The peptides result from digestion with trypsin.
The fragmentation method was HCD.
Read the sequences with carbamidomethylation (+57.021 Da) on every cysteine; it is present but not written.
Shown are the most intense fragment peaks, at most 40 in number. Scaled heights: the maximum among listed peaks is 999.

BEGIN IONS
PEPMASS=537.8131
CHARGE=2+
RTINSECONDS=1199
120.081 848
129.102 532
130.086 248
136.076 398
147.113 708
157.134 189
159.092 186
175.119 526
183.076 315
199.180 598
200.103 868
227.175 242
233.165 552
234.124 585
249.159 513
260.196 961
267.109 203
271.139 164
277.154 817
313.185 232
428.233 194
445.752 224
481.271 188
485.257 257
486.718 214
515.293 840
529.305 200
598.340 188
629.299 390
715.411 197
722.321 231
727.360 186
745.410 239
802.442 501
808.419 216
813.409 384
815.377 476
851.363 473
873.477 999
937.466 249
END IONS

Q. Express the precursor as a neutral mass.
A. 1073.612 Da [(m/z − 1.00728) × 2].

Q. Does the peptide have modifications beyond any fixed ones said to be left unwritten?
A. No.

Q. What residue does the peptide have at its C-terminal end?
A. R = arginine.

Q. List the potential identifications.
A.
1. LAQFIGNRR: confident, 99%

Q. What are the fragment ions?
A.
* 873.477 = y7-NH3
* 120.081 = imm(F)
* 175.119 = y1
* 485.257 = y4-NH3
* 745.410 = y6-NH3
* 313.185 = b3
* 445.752 = y7²⁺
* 529.305 = prec-NH3²⁺
* 428.233 = y3-NH3
* 157.134 = a2
* 598.340 = y5-NH3
* 481.271 = y8²⁺
Looks chimeric with: AQASSIPVGSR, charge 2, m/z 536.79; its peaks: b2 200.103, b3 271.139, y5 515.293, y7 715.411, y8 802.442